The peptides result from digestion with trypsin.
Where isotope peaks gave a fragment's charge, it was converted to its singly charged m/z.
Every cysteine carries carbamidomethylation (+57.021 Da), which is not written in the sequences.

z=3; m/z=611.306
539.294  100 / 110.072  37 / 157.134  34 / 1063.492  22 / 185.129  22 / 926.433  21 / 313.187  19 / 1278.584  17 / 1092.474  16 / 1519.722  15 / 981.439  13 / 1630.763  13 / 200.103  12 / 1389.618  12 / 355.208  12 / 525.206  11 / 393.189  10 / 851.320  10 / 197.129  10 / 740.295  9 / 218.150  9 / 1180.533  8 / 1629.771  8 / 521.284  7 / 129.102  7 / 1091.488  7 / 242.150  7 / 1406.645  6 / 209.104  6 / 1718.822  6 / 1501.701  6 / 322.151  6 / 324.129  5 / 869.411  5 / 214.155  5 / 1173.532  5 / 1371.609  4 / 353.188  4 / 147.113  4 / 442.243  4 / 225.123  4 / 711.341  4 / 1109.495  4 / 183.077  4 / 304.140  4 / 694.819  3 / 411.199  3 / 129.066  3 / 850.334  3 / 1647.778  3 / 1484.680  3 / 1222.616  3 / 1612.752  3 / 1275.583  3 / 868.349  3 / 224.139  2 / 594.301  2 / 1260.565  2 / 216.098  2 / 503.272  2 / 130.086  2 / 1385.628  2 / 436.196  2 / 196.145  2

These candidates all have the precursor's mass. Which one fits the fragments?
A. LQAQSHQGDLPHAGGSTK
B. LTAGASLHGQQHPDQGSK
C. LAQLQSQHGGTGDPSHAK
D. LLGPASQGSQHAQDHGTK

The answer is LAQLQSQHGGTGDPSHAK, option C.

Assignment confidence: very strong, 99%
Annotated peaks: 147.113 = y1, 218.150 = y2, 355.208 = y3, 442.243 = y4, 539.294 = y5, 711.341 = y7, 869.411 = y9, 926.433 = y10, 1063.492 = y11, 1278.584 = y13, 1406.645 = y14, 1519.722 = y15, 1647.778 = y16, 1718.822 = y17, 185.129 = b2, 313.187 = b3, 129.102 = y1-H2O, 130.086 = y1-NH3, 521.284 = y5-H2O, 1173.532 = y12-H2O, 1260.565 = y13-H2O, 1389.618 = y14-NH3, 694.819 = y14-H2O 2+, 1629.771 = y16-H2O, 1630.763 = y16-NH3, 157.134 = a2, 200.103 = internal AQ, 209.104 = internal HA, 214.155 = internal QL-CO, 216.098 = internal QS, 242.150 = internal QL, 304.140 = internal PSH-H2O, 322.151 = internal PSH, 393.189 = internal PSHA, 110.072 = H immonium